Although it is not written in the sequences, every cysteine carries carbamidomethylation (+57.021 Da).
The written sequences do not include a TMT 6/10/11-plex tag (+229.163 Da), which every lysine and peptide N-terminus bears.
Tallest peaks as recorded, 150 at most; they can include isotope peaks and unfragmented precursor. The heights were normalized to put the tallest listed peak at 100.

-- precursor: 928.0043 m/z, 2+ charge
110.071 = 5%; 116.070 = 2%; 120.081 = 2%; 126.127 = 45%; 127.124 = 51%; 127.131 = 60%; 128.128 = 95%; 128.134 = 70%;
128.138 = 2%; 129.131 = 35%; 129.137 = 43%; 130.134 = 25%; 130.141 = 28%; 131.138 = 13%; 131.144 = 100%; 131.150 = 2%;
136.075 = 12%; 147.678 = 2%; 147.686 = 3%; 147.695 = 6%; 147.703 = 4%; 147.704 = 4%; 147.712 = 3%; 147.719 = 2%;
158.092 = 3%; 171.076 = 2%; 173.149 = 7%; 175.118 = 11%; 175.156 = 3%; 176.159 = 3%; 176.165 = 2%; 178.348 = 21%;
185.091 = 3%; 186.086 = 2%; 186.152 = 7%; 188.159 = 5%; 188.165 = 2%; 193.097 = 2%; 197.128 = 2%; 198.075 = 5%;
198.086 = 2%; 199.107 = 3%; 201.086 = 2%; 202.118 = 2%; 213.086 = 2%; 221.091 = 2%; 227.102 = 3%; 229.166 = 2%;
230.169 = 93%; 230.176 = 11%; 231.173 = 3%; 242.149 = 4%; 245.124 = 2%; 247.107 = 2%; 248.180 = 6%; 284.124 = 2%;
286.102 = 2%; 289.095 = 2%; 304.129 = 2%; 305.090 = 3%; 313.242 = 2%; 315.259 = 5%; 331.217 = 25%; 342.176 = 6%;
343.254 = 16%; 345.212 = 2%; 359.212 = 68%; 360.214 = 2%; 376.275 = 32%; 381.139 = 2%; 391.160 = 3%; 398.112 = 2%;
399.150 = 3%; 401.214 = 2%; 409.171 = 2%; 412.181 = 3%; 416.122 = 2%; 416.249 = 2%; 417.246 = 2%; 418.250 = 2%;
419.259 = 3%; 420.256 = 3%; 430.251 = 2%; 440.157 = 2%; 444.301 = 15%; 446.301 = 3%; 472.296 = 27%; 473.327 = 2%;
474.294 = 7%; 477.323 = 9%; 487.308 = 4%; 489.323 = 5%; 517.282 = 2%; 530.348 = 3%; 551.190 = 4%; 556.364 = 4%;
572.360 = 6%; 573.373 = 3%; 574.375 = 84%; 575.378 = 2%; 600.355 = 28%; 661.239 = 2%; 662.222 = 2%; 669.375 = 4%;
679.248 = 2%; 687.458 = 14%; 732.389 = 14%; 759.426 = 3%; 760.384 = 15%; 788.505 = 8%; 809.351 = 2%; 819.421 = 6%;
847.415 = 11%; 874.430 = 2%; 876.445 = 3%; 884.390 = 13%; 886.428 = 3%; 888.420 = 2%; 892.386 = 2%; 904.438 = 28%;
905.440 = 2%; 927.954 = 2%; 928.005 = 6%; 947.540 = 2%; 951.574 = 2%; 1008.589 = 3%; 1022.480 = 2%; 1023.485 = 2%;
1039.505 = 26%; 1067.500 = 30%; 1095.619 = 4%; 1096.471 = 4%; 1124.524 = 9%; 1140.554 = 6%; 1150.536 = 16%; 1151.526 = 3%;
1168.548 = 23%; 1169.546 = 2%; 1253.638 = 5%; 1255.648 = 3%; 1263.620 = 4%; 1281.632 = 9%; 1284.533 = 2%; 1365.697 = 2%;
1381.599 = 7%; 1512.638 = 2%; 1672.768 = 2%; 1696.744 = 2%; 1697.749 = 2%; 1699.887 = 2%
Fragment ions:
376.275 y1
477.323 y2
574.375 y3
687.458 y4
788.505 y5
951.574 y6
1008.589 y7
1095.619 y8
1255.648 y9
359.212 b1
472.296 b2
600.355 b3
760.384 b4
847.415 b5
904.438 b6
1067.500 b7
1168.548 b8
1281.632 b9
556.364 y3-H2O
1365.697 y10-H2O
886.428 b6-H2O
1150.536 b8-H2O
1151.526 b8-NH3
1263.620 b9-H2O
331.217 a1
444.301 a2
572.360 a3
732.389 a4
819.421 a5
876.445 a6
1039.505 a7
1140.554 a8
1253.638 a9
928.005 precursor²⁺
193.097 internal GY-CO
199.107 internal PT
221.091 internal GY
242.149 internal IQ
289.095 internal QC
305.090 internal CSG
409.171 internal SGYT
136.075 Y immonium
230.169 cleaved tag
126.127 tag reporter
127.124 tag reporter
127.131 tag reporter
128.128 tag reporter
128.134 tag reporter
128.138 tag reporter
129.131 tag reporter
129.137 tag reporter
130.134 tag reporter
130.141 tag reporter
131.138 tag reporter
131.144 tag reporter
131.150 tag reporter
231.173 cleaved tag M+1
360.214 b1 M+1
575.378 y3 M+1
905.440 b6 M+1
1169.546 b8 M+1
Top hit: EIQCSGYTLPTK (confident, 99%)
Modifications: only the fixed ones | Chemical formula: C76[13C]8H137N17[15N]2O25S | Monoisotopic mass: 1853.9963 Da | Intensity explained: 80% | Observed mass: 1853.994 Da | Order not shown by the fragments: none

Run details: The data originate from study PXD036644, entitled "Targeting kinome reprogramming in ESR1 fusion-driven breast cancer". Species listed for the study: Homo sapiens and Mus musculus. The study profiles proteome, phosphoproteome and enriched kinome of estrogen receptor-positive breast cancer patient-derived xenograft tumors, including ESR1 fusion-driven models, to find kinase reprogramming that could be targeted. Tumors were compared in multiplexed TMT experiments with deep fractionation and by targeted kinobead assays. Cryo-pulverized tumors lysed in 8M urea, LysC/trypsin digested, TMT11 labelled, high-pH RP fractionated (96 to 25 fractions); Fe-NTA phosphopeptide enrichment; Easy-nLC 1200 with Orbitrap Fusion Lumos, HCD. Recorded for this sample: material: patient-derived xenograft tumor; clinical group: ER-positive breast cancer; fraction: 04. Proteolysis: trypsin. How were the ions fragmented? By HCD.